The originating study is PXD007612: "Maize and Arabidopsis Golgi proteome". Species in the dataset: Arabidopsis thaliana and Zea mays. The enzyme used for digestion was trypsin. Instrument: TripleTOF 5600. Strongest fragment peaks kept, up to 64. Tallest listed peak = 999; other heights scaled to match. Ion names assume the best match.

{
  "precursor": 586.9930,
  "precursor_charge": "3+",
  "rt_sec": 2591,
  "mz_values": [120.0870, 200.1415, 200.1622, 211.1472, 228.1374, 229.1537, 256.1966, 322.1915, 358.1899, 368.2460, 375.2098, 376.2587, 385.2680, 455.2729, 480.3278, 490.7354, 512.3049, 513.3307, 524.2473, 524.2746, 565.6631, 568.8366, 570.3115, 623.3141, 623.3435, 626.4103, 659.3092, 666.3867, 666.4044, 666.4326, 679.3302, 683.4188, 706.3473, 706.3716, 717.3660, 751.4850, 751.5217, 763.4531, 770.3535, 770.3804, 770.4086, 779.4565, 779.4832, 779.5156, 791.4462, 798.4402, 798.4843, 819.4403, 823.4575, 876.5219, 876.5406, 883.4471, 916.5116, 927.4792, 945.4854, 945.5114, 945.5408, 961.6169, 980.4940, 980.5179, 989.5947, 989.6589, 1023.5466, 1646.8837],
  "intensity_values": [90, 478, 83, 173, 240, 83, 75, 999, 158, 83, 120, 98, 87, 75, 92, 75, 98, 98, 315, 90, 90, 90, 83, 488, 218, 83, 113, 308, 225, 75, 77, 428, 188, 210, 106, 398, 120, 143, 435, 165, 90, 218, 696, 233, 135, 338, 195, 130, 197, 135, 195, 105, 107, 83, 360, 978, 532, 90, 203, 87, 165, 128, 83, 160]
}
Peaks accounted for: y2 at 322.1915, y4 at 524.2473, y5 at 623.3141, y6 at 770.3535, y7 at 883.4471, y8 at 980.4940, y8++ at 490.7354, y14++ at 823.4575, b2 at 211.1472, b4 at 480.3278, b6 at 666.3867, b7 at 779.4832, b8 at 876.5219, b9 at 989.5947, b10++ at 568.8366, y6-CH4SO at 706.3473, y7-CH4SO at 819.4403, y14-CH4SO++ at 791.4462, a7 at 751.4850, a9 at 961.6169, prec-CH4SO+++ at 565.6631, int(PLM[Oxidation]VSD) at 659.3092, int(PLREGL) at 666.4044
Sequence: IPLREGLPLM[Oxidation]VSDFR, 0.99
Chemical formula: C79H131N21O22S
Calculated mass: 1757.9498 Da
Error: +4.2 ppm
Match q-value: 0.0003
Observed mass: 1757.957 Da
Residues the ladder does not order: L3-R4, E5-G6, S12-D13, F14-R15